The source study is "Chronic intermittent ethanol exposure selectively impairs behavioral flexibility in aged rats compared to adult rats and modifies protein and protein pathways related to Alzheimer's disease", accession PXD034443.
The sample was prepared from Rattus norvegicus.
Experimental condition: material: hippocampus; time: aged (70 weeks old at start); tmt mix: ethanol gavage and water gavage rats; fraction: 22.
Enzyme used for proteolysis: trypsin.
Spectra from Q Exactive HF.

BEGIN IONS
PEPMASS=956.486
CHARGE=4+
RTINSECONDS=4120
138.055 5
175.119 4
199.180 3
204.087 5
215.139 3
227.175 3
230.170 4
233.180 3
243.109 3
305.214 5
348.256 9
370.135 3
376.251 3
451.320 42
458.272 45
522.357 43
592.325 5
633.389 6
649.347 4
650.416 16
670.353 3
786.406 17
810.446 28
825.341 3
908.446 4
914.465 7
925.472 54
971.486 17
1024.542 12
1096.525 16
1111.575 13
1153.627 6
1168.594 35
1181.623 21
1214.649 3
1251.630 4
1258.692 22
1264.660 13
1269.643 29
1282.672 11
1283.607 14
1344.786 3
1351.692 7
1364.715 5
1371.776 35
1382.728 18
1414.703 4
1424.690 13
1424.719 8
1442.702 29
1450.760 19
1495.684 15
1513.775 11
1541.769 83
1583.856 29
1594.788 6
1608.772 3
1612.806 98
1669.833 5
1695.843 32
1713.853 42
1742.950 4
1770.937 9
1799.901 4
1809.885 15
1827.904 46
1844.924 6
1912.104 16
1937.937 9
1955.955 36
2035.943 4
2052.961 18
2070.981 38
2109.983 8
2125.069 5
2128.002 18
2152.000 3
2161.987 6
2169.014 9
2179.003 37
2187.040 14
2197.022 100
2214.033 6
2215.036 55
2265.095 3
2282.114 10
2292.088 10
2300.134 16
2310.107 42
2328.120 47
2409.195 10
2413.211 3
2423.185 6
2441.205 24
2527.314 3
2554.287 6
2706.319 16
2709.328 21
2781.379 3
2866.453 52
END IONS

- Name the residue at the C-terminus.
  Lysine (K).

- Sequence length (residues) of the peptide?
  Number of residues: 31.

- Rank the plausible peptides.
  {"(tmtpro)-GTEGHQGPLTC(cam)VATNQDGSLILTGSVDC(cam)QAK(tmtpro)": "99%"}

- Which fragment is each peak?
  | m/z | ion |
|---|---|
| 199.180 | internal-LI-CO |
| 215.139 | internal-LT |
| 227.175 | internal-LI |
| 243.109 | internal-NQ |
| 305.214 | intact tag |
| 451.320 | y1 |
| 522.357 | y2 |
| 592.325 | b3 |
| 633.389 | y3-NH3 |
| 649.347 | b4 |
| 650.416 | y3 |
| 786.406 | b5 |
| 810.446 | y4 |
| 908.446 | y5-NH3 |
| 914.465 | b6 |
| 925.472 | y5 |
| 971.486 | b7 |
| 1024.542 | y6 |
| 1111.575 | y7 |
| 1153.627 | a9 |
| 1168.594 | y8 |
| 1181.623 | b9 |
| 1251.630 | y9-H2O |
| 1264.660 | b10-H2O |
| 1269.643 | y9 |
| 1282.672 | b10 |
| 1364.715 | y10-H2O |
| 1382.728 | y10 |
| 1414.703 | a11 |
| 1424.690 | b11-H2O |
| 1442.702 | b11 |
| 1513.775 | a12 |
| 1541.769 | b12 |
| 1594.788 | b13-H2O |
| 1612.806 | b13 |
| 1695.843 | b14-H2O |
| 1713.853 | b14 |
| 1799.901 | a15 |
| 1809.885 | b15-H2O |
| 1827.904 | b15 |
| 1937.937 | b16-H2O |
| 1955.955 | b16 |
| 2052.961 | b17-H2O |
| 2070.981 | b17 |
| 2109.983 | b18-H2O |
| 2128.002 | b18 |
| 2187.040 | a19 |
| 2197.022 | b19-H2O |
| 2215.036 | b19 |
| 2300.134 | a20 |
| 2310.107 | b20-H2O |
| 2328.120 | b20 |
| 2413.211 | a21 |
| 2423.185 | b21-H2O |
| 2441.205 | b21 |
| 2554.287 | b22 |
| 2781.379 | b25-H2O |

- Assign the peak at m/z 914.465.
  m/z 914.465 is due to b6, that is, the first 6 residues (GTEGHQ), charge 1+.

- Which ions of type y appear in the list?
  y1, y2, y3, y4, y5, y6, y7, y8, y9 and y10.